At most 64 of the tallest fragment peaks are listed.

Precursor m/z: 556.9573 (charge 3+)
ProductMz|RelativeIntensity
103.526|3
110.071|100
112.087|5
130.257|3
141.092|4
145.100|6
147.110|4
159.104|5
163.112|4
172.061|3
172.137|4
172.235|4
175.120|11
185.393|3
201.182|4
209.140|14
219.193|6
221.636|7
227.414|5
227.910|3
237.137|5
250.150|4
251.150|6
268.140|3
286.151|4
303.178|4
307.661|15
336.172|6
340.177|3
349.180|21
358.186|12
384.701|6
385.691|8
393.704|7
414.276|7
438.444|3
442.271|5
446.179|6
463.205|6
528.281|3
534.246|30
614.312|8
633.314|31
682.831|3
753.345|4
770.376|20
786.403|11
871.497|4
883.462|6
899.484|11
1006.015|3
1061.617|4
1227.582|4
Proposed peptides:
1. [iTRAQ8plex]-HGDTALHVAC[Carbamidomethyl]QR - secure, 99%
Modified residues: an iTRAQ 8-plex tag on the N-terminus and carbamidomethylation on C10
Elemental formula: C62[13C]7H113N24[15N]O21S
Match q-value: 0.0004
Neutral mass: 1667.850 Da
Order not fixed by the main ion series: none
Marked peaks: Imm-H (110.071); y(5)+ (633.314); y(4)+ (534.246); b(4)-H2O++ (349.180); y(6)+ (770.376); b(3)++ (307.661); int. HV-CO (209.140); b(4)++ (358.186); y(1)+ (175.120); b(5)+ (786.403); b(6)+ (899.484); b(3)+ (614.312); y(6)++ (385.691); b(5)++ (393.704); b(1)++ (221.636); a(1)+ (414.276); y(7)+ (883.462); int. LH (251.150); y(3)-NH3+ (446.179); y(3)+ (463.205); b(5)-H2O++ (384.701); int. HV (237.137); b(1)+ (442.271); Imm-R-NH3 (112.087); y(2)-NH3+ (286.151); y(2)+ (303.178); y(11)+ (1227.582); a(6)+ (871.497); b(2)++ (250.150); y(6)-NH3+ (753.345); y(9)++ (528.281)

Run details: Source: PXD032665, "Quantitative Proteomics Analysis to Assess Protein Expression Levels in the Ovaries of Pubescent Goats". Source species: Capra hircus. Experimental condition: strain: Anhui white goat; material: ovary; itraq mix: prepubertal and pubertal ovaries. Peptides were generated by digestion with trypsin. Instrument used: Q Exactive HF.